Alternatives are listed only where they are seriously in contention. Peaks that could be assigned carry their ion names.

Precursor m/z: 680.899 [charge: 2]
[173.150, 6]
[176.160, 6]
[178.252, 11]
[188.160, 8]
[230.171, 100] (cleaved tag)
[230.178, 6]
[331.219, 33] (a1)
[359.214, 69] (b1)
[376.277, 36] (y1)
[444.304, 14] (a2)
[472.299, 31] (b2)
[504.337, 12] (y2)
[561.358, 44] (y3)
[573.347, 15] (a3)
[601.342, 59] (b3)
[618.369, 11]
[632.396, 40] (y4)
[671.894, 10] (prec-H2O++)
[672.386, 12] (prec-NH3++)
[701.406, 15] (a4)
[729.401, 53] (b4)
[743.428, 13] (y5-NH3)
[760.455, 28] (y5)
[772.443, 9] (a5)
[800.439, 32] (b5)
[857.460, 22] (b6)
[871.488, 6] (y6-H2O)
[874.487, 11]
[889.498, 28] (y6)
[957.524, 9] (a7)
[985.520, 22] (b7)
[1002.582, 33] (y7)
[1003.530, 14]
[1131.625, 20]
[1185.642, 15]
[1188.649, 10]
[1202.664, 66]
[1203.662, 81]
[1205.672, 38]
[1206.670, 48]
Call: [TMT6plex]-ELEQAGQK[TMT6plex]
Chance of being right: 99%
Monoisotopic mass: 1359.7764 Da | Matched intensity: 68% | Bond coverage: 7 of 7 | Taxon: Desulfitobacterium hafniense | Order not fixed by the main ion series: none

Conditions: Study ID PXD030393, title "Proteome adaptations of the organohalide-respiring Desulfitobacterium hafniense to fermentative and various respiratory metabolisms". This one is from Desulfitobacterium hafniense DCB-2. Peptides were produced with trypsin as the protease. Precursors were fragmented using HCD; instrument: Orbitrap Fusion Lumos.